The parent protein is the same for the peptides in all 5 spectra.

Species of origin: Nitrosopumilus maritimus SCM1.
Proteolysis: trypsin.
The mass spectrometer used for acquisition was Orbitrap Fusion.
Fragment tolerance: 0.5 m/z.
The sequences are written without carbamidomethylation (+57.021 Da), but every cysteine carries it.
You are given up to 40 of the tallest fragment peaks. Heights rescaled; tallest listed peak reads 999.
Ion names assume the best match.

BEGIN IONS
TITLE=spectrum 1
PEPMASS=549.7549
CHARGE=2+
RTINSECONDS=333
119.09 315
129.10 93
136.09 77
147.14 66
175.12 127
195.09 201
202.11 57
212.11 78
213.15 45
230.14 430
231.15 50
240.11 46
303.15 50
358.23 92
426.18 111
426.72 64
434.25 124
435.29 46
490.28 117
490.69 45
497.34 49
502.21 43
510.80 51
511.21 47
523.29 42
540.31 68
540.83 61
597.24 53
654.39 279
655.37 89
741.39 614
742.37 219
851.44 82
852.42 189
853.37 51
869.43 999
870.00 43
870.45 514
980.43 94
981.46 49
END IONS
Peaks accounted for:
136.09 imm. Y
175.12 y1
202.11 a2
212.11 b2-H2O
230.14 b2
303.15 y2
358.23 b3
426.18 y7-H2O 2+
434.25 y3
490.28 y8-H2O 2+
502.21 b5
540.83 prec-H2O 2+
597.24 y4
654.39 y5
655.37 y5 isotope
741.39 y6
742.37 y6 isotope
851.44 y7-H2O
852.42 y7-NH3
853.37 y7-NH3 isotope
869.43 y7
980.43 y8-NH3
981.46 y8-NH3 isotope
Rank 1: TQQSGYMQR
Certainty: 99%

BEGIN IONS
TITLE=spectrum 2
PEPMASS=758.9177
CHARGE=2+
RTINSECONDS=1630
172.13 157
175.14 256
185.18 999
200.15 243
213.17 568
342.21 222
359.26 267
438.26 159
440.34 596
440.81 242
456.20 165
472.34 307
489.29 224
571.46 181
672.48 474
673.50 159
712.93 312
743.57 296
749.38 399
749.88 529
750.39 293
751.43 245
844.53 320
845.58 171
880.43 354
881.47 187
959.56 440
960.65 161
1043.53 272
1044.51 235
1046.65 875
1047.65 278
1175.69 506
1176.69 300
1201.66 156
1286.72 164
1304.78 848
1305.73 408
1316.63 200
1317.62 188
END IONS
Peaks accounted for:
175.14 y1
185.18 a2
213.17 b2
342.21 b3
359.26 y3
472.34 y4
571.46 y5
672.48 y6
673.50 y6 isotope
743.57 y7
749.88 prec-H2O 2+
844.53 y8
845.58 y8 isotope
959.56 y9
960.65 y9 isotope
1046.65 y10
1047.65 y10 isotope
1175.69 y11
1176.69 y11 isotope
1201.66 a12
1286.72 y12-H2O
1304.78 y12
1305.73 y12 isotope
Rank 1: LVEESDTATVIAIR
Certainty: 99%

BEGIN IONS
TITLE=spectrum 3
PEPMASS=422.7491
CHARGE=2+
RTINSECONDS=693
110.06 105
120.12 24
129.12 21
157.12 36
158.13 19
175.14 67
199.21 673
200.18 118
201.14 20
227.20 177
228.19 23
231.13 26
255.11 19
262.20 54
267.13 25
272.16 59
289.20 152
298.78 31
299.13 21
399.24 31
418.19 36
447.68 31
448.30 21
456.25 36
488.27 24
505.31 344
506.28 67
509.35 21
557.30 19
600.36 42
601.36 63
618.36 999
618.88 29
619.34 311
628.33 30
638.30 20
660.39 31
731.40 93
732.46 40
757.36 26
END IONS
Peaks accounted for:
157.12 y1-H2O
175.14 y1
199.21 a2
227.20 b2
272.16 y2-NH3
289.20 y2
418.19 y3
488.27 y4-NH3
505.31 y4
506.28 y4 isotope
600.36 y5-H2O
601.36 y5-NH3
618.36 y5
731.40 y6
732.46 y6 isotope
Rank 1: LILSENR
Certainty: 99%

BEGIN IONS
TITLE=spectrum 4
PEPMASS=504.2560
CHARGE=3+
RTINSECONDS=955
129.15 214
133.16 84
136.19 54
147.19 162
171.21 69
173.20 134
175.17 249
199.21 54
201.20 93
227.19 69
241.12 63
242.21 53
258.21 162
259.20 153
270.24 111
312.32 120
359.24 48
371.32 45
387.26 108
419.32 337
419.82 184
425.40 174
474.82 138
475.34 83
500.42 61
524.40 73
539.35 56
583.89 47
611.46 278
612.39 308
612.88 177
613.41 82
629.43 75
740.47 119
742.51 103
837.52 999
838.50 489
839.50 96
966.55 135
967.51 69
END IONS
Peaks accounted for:
147.19 a2
173.20 b4 2+
175.17 y1 or b2
270.24 b3-H2O
312.32 y2
419.32 y7 2+
425.40 y3
474.82 y8-H2O 2+
524.40 y4
539.35 y9-H2O 2+
583.89 y10 2+
611.46 y5
612.39 y11 2+
740.47 y6
837.52 y7
838.50 y7 isotope
966.55 y8
967.51 y8 isotope
Rank 1: SSIGAEEPESVLHR
Certainty: 99%

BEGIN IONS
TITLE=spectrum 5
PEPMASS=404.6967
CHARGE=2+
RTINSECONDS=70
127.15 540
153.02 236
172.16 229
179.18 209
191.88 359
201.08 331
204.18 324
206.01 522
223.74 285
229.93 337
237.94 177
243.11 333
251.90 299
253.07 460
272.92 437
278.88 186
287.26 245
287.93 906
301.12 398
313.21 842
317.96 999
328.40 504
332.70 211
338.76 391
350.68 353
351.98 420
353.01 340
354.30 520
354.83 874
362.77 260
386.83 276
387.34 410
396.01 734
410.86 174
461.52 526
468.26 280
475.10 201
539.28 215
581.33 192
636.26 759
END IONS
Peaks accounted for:
204.18 y2
251.90 b3-H2O
287.26 y3-H2O
396.01 prec-H2O 2+
468.26 y4
539.28 y5
636.26 y6
Rank 1: DGPAYTGK
Certainty: 99%

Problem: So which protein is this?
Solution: Multifunctional fusion protein (rpo1C, A9A460).

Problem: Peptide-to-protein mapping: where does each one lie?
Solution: DGPAYTGK (546-553), SSIGAEEPESVLHR (598-611), TQQSGYMQR (810-818), LILSENR (1037-1043), LVEESDTATVIAIR (1077-1090).

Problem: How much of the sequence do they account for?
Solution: Residue count: 52 covered of 1263 total (4%).